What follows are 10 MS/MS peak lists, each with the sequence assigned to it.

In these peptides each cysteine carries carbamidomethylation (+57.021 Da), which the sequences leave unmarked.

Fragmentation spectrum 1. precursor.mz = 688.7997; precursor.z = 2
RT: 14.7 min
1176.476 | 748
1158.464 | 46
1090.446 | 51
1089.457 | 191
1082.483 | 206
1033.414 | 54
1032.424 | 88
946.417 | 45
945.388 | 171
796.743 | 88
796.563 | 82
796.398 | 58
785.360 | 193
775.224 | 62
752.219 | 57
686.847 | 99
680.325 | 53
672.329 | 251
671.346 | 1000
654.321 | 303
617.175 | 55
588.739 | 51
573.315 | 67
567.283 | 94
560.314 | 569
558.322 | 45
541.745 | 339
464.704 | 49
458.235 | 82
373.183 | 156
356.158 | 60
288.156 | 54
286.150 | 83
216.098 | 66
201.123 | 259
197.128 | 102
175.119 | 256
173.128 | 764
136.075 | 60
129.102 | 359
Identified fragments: 173.128 a_2+; 175.119 y_1+; 201.123 b_2+; 288.156 b_3+; 567.283 y_5+; 588.739 y_11++; 654.321 y_6+; 785.360 y_7+; 945.388 y_8+; 1032.424 y_9+; 1158.464 y_11-H2O+; 1176.476 y_11+
Candidates, best first: {"TVSGSCMSTGFSR": "99%"}

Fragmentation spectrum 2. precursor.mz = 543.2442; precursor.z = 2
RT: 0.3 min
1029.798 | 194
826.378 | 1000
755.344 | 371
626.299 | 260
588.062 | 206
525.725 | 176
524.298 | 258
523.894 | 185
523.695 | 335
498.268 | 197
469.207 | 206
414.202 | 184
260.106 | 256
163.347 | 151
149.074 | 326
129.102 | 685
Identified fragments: 260.106 b_2+; 469.207 y_8-NH3++; 626.299 y_5+; 755.344 y_6+; 826.378 y_7+
Candidates, best first: {"MQAEAQHDR": "90%"}

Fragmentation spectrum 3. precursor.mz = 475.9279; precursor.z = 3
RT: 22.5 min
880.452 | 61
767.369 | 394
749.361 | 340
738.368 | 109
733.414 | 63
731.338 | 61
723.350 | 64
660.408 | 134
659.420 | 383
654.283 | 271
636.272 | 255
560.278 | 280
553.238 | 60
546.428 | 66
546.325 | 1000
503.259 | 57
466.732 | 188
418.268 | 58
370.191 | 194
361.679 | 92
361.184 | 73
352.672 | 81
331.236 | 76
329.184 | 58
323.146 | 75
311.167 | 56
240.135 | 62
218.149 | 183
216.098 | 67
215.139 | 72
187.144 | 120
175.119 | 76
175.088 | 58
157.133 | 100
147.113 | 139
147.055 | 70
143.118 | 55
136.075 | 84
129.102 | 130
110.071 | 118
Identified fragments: 110.071 H immonium; 129.102 y_1-H2O+; 147.113 y_1+; 187.144 internal TL-CO; 215.139 internal TL; 216.098 internal AGS; 218.149 y_2+; 323.146 b_3+; 329.184 internal LAGS; 331.236 y_3+; 418.268 y_4+; 546.325 y_6+; 553.238 b_5+; 636.272 b_6-H2O+; 654.283 b_6+; 749.361 b_7-H2O+; 767.369 b_7+; 880.452 b_8+
Candidates, best first: {"GQHTETLLAGSLAK": "99%"}

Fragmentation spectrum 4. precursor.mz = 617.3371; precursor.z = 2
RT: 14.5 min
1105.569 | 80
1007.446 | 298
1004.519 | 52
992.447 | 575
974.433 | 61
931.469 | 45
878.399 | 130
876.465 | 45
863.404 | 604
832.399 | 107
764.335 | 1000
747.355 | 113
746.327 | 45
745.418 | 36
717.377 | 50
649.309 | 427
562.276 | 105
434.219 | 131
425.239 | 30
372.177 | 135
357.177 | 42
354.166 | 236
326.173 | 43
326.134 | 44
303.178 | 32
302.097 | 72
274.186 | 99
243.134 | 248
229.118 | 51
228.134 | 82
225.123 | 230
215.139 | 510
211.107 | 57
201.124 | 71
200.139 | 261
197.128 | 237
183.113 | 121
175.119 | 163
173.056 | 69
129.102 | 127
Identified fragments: 175.119 y_1+; 303.178 y_2+; 745.418 y_6+; 876.465 y_7+; 1004.519 y_8+; 1105.569 y_9+
Candidates, best first: {"KTQMSILEQR": "90%"}

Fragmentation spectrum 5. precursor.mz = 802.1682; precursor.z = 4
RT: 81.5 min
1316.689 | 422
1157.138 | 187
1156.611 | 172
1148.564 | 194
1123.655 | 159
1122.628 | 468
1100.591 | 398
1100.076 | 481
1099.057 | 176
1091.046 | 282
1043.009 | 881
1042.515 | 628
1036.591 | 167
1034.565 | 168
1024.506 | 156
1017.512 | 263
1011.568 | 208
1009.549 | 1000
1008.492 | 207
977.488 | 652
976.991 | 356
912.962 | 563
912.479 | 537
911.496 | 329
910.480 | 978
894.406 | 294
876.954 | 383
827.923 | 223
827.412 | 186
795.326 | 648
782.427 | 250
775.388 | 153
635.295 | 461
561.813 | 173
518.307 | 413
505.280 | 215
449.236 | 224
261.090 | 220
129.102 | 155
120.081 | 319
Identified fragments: 129.102 y_1-H2O+; 261.090 internal ME; 449.236 y_5+; 635.295 y_7+; 782.427 b_7+; 795.326 y_8+; 827.412 y_16++; 876.954 y_17++; 894.406 y_9+; 910.480 b_8+; 912.479 y_18++; 976.991 y_19++; 977.488 y_19++ isotope; 1009.549 b_9+; 1042.515 y_20++; 1043.009 y_20++ isotope; 1099.057 y_21++; 1100.076 b_20++; 1122.628 b_10+; 1156.611 b_21++; 1316.689 y_13+
Candidates, best first: {"LPILSEEQVIMEAVAEHPIVIVCGETGSGK": "90%"}

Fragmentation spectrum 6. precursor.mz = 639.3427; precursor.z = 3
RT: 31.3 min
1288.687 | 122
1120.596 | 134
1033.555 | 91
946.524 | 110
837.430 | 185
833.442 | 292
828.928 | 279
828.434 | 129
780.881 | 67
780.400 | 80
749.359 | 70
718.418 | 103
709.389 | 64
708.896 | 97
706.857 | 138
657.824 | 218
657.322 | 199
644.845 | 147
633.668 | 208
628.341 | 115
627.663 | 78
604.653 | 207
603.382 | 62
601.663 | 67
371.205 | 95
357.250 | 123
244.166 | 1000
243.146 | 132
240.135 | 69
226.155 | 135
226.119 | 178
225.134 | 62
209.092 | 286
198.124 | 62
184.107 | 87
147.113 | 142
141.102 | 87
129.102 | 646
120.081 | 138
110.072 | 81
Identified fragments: 120.081 F immonium; 129.102 y_1-H2O+; 147.113 y_1+; 225.134 b_2-H2O+; 226.119 b_2-NH3+; 226.155 y_2-H2O+; 243.146 b_2+; 244.166 y_2+; 357.250 y_3+; 371.205 b_3+; 603.382 y_5+; 628.341 b_5+; 633.668 precursor-NH3+++; 644.845 y_12++; 657.322 b_12++; 657.824 b_12++ isotope; 706.857 b_13++; 708.896 y_13++; 718.418 y_6+; 780.400 b_14++; 828.434 y_15-H2O++; 828.928 y_15-NH3++; 833.442 y_7+; 837.430 y_15++; 946.524 y_8+; 1033.555 y_9+; 1120.596 y_10+; 1288.687 y_12+
Candidates, best first: {"NKQEKPASSLDDVFLPK": "99%"}

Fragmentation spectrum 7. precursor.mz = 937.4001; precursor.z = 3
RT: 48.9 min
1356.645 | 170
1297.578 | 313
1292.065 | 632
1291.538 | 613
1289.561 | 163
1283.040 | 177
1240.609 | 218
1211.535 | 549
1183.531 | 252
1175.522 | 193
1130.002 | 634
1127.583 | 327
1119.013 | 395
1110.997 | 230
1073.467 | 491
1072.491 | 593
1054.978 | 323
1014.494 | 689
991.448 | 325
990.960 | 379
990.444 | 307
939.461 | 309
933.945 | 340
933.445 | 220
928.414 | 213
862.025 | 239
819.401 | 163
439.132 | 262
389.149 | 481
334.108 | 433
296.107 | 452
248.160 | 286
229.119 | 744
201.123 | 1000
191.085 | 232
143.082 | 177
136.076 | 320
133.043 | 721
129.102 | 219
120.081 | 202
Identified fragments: 120.081 F immonium; 129.102 y_1-H2O+; 133.043 C(cam) immonium; 136.076 Y immonium; 201.123 a_2+; 229.119 b_2+; 248.160 y_2+; 389.149 b_3+; 439.132 internal CYD; 933.445 y_17++; 933.945 y_17++ isotope; 939.461 y_8-H2O+; 990.960 y_18++; 1014.494 y_9+; 1072.491 y_19++; 1127.583 y_10+; 1130.002 y_20++; 1211.535 y_21++; 1283.040 y_22-NH3++; 1291.538 y_22++
Candidates, best first: {"VECYDYDNDGSHDLIGTFQTTMTK": "90%"}

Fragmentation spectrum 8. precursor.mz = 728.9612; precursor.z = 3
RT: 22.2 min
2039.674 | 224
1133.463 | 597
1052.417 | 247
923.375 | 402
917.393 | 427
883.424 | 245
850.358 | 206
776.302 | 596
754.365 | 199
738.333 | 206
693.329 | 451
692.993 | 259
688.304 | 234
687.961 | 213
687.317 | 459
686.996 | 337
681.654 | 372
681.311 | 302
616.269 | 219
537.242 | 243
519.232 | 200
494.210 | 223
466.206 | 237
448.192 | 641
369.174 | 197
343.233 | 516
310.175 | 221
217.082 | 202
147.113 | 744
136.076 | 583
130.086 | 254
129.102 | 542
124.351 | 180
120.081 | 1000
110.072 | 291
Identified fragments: 120.081 F immonium; 129.102 y_1-H2O+; 130.086 y_1-NH3+; 136.076 Y immonium; 147.113 y_1+; 217.082 internal ES; 310.175 y_2+; 616.269 b_5+; 776.302 b_6+; 917.393 y_7+; 923.375 b_7+; 1052.417 b_8+; 1133.463 y_9+
Candidates, best first: {"TNREDCFESESEDEFYK": "90%"}

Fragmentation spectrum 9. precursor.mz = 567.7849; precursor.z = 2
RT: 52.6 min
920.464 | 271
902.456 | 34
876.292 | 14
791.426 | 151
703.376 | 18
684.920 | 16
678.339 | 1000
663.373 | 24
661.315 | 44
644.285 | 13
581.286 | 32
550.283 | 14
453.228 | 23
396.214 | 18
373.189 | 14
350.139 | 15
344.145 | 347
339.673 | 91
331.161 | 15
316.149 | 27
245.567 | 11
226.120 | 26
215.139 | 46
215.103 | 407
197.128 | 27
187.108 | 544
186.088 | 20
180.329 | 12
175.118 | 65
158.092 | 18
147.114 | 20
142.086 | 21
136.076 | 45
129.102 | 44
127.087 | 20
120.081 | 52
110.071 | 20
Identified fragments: 120.081 F immonium; 158.092 y_1-NH3+; 175.118 y_1+; 187.108 a_2+; 215.103 b_2+; 226.120 internal PQ; 316.149 a_3+; 331.161 y_5-NH3++; 339.673 y_5++; 344.145 b_3+; 373.189 internal PQF; 396.214 y_6++; 453.228 y_3+; 581.286 y_4+; 661.315 y_5-NH3+; 678.339 y_5+; 791.426 y_6+; 902.456 y_7-H2O+; 920.464 y_7+
Candidates, best first: {"DVEIPQFMR": "99%"}

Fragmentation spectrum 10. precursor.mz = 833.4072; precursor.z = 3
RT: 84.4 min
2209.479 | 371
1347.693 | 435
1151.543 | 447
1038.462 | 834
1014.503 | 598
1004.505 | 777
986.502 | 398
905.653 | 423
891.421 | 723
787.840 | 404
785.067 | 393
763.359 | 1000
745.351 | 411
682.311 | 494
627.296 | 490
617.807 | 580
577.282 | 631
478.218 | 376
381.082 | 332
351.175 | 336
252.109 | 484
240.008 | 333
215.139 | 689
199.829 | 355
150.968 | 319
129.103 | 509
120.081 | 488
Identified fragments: 129.103 y_1-H2O+; 215.139 internal IT; 478.218 y_4+; 577.282 y_5+; 682.311 b_12-H2O++; 745.351 y_6-H2O+; 763.359 y_6+; 891.421 y_7+; 986.502 y_8-H2O+; 1004.505 y_8+; 1038.462 b_9+; 1151.543 b_10+; 1347.693 y_11+
Candidates, best first: {"ESVAHWEAQITEIIQWVSDEK": "90%"}

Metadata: The sample originates from Homo sapiens. The study asks how the deubiquitinase JOSD2 promotes non-small cell lung cancer growth, and it identifies LKB1 as a substrate whose kinase activity JOSD2 suppresses. Sample conditions: material: cell lysate affinity pull-down. The enzyme used for digestion was trypsin. Spectra were recorded on Q Exactive Plus using HCD fragmentation.